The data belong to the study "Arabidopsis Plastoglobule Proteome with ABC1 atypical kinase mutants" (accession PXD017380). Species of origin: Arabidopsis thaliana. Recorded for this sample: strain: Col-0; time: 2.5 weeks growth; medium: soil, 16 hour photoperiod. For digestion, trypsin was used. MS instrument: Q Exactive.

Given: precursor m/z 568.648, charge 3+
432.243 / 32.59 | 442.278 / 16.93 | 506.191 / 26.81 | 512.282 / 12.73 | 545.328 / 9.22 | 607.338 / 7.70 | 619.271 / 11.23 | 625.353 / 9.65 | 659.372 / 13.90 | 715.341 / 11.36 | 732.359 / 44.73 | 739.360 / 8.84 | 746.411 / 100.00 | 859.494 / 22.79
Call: IINFEDLISNIVADK (0.90)
Modified residues: none
Formula: C77H126N18O25
Backbone bonds with an ion: 6 of 14
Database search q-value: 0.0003
Observed mass: 1702.922 Da
Order not shown by the fragments: I1-D6, V12-K15
Marked peaks:
y4	432.243
y5	545.328
y6	659.372
y7	746.411
y8	859.494
b6	732.359
b6-NH3	715.341
NFED internal	506.191